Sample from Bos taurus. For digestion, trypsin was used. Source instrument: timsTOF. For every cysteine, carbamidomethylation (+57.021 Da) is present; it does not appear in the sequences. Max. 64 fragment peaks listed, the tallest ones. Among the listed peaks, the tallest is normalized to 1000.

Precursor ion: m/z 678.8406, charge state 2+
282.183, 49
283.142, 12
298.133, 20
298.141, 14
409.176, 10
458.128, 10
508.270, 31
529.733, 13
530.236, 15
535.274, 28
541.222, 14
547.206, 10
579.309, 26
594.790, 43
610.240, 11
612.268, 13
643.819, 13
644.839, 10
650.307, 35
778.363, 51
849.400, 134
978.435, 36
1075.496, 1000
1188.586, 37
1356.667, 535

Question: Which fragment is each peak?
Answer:
ion	m/z
y5	535.274
y6	650.307
y7	778.363
y8	849.400
y9	978.435
y10	1075.496
y11	1188.586
y11²⁺	594.790
b3	282.183
b5	508.270
b6	579.309
y10-NH3²⁺	529.733
prec	1356.667
int(PEAQD)	541.222
y10-NH3²⁺ 13C	530.236

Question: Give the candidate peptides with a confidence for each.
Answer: {"APIPEAQDSVSSR": "99%"}

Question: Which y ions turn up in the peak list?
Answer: y5, y6, y7, y8, y9, y10 and y11.